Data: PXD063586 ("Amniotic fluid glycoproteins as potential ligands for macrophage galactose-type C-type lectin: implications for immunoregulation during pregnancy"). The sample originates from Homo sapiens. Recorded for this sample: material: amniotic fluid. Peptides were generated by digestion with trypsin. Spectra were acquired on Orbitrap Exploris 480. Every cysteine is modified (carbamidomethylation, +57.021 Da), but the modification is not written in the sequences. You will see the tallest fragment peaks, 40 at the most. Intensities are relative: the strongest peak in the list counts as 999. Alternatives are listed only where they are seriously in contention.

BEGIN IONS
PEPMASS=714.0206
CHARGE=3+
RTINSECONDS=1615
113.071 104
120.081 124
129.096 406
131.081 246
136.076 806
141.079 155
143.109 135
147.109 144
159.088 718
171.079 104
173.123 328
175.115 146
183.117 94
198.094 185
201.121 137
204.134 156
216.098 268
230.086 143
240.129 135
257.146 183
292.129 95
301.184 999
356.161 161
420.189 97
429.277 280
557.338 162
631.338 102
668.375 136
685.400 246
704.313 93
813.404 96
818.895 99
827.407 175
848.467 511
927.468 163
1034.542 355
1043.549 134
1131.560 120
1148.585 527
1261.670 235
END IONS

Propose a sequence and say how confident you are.
ASQDISNYLNWYQQKPGK
How sure: secure

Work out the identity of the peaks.
131.081 a2, 136.076 imm. Y, 201.121 int. IS, 204.134 y2, 216.098 int. SQ, 292.129 int. YQ, 301.184 y3, 420.189 int. YQQ, 429.277 y4, 557.338 y5, 631.338 y10^2, 668.375 y6-17, 685.400 y6, 813.404 y13^2, 848.467 y7, 927.468 y15^2, 1034.542 y8, 1131.560 y9-17, 1148.585 y9, 1261.670 y10

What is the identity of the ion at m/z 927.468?
At m/z 927.468 the ion is y15^2, which denotes the last 15 residues (DISNYLNWYQQKPGK), charge 2+.